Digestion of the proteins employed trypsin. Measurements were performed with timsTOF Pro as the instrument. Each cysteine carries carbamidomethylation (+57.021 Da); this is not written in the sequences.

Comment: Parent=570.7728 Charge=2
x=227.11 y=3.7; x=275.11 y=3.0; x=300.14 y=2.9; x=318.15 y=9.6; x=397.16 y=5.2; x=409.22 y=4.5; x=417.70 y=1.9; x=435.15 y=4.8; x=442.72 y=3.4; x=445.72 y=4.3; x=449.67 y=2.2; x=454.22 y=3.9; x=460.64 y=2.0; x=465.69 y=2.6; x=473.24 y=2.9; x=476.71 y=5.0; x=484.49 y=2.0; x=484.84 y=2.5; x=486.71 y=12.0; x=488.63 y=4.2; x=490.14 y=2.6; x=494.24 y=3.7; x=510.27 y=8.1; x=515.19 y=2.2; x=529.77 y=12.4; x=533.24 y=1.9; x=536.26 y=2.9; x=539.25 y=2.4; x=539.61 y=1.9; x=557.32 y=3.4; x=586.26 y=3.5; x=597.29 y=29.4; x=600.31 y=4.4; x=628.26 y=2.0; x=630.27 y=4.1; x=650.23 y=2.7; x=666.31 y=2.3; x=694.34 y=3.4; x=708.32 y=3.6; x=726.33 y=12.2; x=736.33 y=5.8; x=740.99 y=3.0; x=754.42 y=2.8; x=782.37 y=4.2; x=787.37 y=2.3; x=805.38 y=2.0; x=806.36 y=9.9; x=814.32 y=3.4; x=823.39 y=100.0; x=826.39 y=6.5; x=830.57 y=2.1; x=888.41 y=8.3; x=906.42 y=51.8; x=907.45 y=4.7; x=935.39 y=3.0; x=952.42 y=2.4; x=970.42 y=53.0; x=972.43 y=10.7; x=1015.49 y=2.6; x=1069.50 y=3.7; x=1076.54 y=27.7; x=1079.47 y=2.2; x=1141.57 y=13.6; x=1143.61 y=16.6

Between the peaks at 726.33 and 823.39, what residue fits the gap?
The step is 97.06; proline (P) has residue mass 97.05 and matches it.

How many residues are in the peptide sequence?
Residues: 10.

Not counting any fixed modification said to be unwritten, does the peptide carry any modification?
Yes, it bears oxidation on M3.

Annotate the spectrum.
409.22 is y3; 510.27 is y4; 597.29 is y5; 726.33 is y6; 823.39 is y7; 970.42 is y8; 1069.50 is y9; 318.15 is b3; 708.32 is y6-H2O; 805.38 is y7-H2O; 806.36 is y7-NH3; 906.42 is y8-CH4SO; 952.42 is y8-H2O; 476.71 is y8-H2O++; 300.14 is b3-H2O

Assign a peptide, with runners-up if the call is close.
AVM(ox)PESTYAR, confident

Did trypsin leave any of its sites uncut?
Missed cleavages: none.

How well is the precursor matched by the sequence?
Error +2.6 ppm vs. calculated m/z 570.7713.